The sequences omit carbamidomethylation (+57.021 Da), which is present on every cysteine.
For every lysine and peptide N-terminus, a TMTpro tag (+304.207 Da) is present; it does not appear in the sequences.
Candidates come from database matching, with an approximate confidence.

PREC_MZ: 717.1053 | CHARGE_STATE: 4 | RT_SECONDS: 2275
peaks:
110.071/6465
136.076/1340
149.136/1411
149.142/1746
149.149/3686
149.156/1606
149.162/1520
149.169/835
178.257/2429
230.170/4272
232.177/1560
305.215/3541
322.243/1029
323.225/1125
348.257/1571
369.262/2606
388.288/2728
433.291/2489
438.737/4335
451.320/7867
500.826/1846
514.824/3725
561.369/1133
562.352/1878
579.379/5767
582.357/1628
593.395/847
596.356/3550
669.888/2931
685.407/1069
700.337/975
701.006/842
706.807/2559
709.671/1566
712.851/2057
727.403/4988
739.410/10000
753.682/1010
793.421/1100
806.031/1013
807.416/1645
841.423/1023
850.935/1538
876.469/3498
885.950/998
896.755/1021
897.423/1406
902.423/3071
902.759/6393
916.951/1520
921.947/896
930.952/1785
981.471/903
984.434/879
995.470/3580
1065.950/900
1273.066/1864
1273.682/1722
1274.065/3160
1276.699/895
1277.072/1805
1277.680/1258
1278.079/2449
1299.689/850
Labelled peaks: y1 +K = 451.320 | y2 +Q = 579.379 | y3 +C = 739.410 | y4 +H = 876.469 | y4++ = 438.737 | y8++ = 706.807 | b1++ +K = 369.262 | b2++ +Q = 433.291 | b3++ +Y = 514.824 | b4++ +Y = 596.356 | b5++ +F = 669.888 | b6++ +D = 727.403 | b7++ +C = 807.416 | b8++ +S = 850.935 | b9++ +C = 930.952 | b10++ +E = 995.470 | b11+++ +H = 709.671 | y2-H2O = 561.369 | y2-NH3 = 562.352 | b9-H2O++ = 921.947 | precursor-NH3++++ = 712.851 | imm. H = 110.071 | imm. Y = 136.076 | tag ion = 305.215
ID: KQYYFDCSCEHCQK
Estimated confidence: 0.99
Mods: only the fixed ones; Theoretical neutral mass: 2864.3866 Da; Precursor error: +1.9 ppm; Share of listed intensity explained: 55%; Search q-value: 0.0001; Order not fixed by the main ion series: none

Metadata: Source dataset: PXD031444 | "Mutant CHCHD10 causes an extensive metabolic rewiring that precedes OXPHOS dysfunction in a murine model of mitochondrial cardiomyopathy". The specimen is from Mus musculus. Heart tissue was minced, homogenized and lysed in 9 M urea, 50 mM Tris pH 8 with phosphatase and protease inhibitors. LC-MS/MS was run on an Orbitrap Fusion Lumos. Sample conditions: material: heart. The peptides come from proteins digested with trypsin. MS instrument: Orbitrap Fusion Lumos | fragmentation: HCD.